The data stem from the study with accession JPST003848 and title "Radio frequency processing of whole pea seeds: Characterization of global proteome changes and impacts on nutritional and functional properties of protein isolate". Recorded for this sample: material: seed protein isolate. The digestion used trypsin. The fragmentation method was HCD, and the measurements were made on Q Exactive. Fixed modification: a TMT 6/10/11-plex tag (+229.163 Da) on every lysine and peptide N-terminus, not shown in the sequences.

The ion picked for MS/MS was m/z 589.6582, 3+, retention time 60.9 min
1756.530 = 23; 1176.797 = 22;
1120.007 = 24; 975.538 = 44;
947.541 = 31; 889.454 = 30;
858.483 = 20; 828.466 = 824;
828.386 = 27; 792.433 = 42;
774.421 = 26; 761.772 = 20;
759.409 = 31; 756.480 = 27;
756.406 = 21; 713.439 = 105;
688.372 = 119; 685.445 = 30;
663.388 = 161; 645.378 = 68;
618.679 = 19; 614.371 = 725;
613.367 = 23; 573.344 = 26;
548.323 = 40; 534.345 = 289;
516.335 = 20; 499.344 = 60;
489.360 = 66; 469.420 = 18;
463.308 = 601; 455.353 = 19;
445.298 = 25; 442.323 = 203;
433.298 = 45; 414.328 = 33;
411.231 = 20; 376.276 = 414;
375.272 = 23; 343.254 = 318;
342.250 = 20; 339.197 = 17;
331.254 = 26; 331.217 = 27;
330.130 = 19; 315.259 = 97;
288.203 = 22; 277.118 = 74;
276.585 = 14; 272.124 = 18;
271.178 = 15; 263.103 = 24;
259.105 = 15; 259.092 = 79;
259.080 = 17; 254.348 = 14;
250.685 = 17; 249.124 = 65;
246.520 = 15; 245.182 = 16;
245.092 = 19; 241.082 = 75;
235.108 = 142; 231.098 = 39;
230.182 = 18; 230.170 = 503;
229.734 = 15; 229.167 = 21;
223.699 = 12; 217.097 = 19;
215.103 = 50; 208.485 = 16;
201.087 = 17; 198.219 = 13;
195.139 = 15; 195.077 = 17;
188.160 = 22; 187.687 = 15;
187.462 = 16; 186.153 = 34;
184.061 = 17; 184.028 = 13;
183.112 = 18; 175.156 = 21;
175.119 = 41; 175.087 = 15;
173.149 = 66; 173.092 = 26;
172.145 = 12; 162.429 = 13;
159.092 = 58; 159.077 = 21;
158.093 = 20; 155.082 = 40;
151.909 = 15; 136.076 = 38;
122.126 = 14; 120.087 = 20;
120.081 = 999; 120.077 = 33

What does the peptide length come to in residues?
Number of residues: 12.

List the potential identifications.
1) LVGDVDFEEASK - high

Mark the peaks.
y1 +K = 376.276 | y2 +S = 463.308 | y3 +A = 534.345 | y4 +E = 663.388 | y5 +E = 792.433 | b1 +L = 343.254 | b2 +V = 442.323 | b3 +G = 499.344 | b4 +D = 614.371 | b5 +V = 713.439 | b6 +D = 828.466 | b7 +F = 975.538 | y2-H2O = 445.298 | y3-H2O = 516.335 | y4-H2O = 645.378 | y5-H2O = 774.421 | a1 = 315.259 | a2 = 414.328 | a5 = 685.445 | a7 = 947.541 | internal-AS = 159.077 | internal-EA-CO = 173.092 | internal-EA = 201.087 | internal-DV = 215.103 | internal-EE-CO = 231.098 | internal-DF-CO = 235.108 | internal-EE-H2O = 241.082 | internal-FE-CO = 249.124 | internal-EE = 259.092 | internal-DF = 263.103 | internal-VGD = 272.124 | internal-FE = 277.118 | internal-DVD = 330.130 | imm F = 120.081 | tag ion = 230.170

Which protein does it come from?
5,10-methylenetetrahydrofolate dehydrogenase-5,10-methenyltetrahydrofolate cyclohydrolase (Q9ZTV0, Pisum sativum), residues 247 to 258; it is shared, with other genes numbering 1.

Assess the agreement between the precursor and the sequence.
That is an error of +1.4 ppm, since the calculated m/z is 589.6574.